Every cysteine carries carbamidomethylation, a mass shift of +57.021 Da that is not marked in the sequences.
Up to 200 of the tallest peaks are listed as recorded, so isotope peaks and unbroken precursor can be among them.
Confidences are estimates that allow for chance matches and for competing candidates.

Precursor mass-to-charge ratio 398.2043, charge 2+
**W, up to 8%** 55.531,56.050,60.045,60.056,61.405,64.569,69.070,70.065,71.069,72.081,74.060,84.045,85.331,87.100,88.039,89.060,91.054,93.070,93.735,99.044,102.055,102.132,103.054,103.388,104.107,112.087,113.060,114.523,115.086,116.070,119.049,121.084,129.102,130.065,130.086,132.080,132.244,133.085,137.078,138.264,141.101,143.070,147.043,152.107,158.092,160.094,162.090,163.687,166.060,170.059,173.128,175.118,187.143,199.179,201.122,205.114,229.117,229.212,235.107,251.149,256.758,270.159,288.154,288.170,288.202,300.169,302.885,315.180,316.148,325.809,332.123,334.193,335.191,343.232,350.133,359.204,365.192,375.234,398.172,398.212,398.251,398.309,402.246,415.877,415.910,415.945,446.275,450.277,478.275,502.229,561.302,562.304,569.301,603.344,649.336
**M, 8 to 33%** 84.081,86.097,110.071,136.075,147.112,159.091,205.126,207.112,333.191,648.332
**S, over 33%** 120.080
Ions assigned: none made
Interpretation: no confident match

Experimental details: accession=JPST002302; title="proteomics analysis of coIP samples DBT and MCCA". The specimen is from Mus musculus. The sample: treatment: anti-DBT antibody pull-down. The sample was digested using trypsin. MS/MS on Q Exactive, fragmentation by HCD.